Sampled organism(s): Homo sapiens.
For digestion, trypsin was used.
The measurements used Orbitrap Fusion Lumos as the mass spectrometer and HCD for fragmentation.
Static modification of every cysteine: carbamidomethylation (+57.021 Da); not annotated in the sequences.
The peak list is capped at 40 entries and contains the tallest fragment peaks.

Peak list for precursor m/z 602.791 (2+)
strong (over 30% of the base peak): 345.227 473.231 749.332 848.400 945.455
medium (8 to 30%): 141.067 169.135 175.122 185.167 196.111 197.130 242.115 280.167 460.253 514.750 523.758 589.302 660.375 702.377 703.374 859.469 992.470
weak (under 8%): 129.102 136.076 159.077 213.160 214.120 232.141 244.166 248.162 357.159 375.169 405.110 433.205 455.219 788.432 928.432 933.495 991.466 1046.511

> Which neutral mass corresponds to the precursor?
Multiplying (m/z − 1.00728) by 2 gives a neutral mass of 1203.567 Da.

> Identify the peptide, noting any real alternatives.
GTTPVCEDIGR
Reliability: almost certain

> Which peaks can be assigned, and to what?
175.12 (y1 +R) | 232.14 (y2 +G) | 345.23 (y3 +I) | 460.25 (y4 +D) | 589.30 (y5 +E) | 749.33 (y6 +C) | 375.17 (y6^2) | 848.40 (y7 +V) | 945.46 (y8 +P) | 473.23 (y8^2) | 1046.51 (y9 +T) | 523.76 (y9^2) | 159.08 (b2 +GT) | 928.43 (y8-17) | 514.75 (y9-18^2) | 141.07 (b2-18) | 242.12 (b3-18) | 169.14 (internal-PV-28) | 197.13 (internal-PV) | 357.16 (internal-PVC) | 405.11 (internal-CED)